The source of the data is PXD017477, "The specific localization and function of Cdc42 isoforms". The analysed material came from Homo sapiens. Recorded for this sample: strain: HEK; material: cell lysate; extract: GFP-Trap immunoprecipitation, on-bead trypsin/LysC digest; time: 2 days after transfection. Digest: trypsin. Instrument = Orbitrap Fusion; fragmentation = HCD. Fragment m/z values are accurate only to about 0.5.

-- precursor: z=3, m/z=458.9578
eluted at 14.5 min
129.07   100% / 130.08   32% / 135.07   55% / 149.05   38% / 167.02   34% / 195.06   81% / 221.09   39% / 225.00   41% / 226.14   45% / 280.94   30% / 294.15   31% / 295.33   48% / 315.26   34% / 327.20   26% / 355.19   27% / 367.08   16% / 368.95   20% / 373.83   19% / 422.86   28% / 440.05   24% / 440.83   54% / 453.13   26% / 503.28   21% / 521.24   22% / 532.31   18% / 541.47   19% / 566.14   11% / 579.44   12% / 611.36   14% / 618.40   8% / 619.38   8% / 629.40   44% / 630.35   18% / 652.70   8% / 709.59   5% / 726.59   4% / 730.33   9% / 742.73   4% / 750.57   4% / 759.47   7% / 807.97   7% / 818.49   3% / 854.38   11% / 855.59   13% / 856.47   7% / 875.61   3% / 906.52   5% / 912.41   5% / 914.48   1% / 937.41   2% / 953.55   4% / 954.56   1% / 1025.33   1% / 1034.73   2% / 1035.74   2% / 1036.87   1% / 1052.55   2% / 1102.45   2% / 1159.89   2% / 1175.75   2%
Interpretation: GHVKVPKPTGVKK
Estimated confidence: confident, 99%
Elemental formula: C63H111N19O15; Theoretical neutral mass: 1373.8507 Da; Bond coverage: 8 of 12; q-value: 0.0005; Protein match: Serine/threonine-protein kinase MRCK beta (CDC42BPB, Q9Y5S2); Residues: 1100-1112; Species: Homo sapiens
Identified fragments: 129.07 (y1-H2O), 167.02 (a2), 195.06 (b2), 294.15 (b3), 315.26 (y6 2+), 373.83 (b7 2+), 440.05 (y12 3+), 453.13 (p-H2O 3+), 503.28 (b5-H2O), 521.24 (b5), 532.31 (y5), 541.47 (y10 2+), 611.36 (y6-H2O), 618.40 (b6), 629.40 (y6), 630.35 (y6 13C), 854.38 (y8), 953.55 (y9), 954.56 (y9 13C)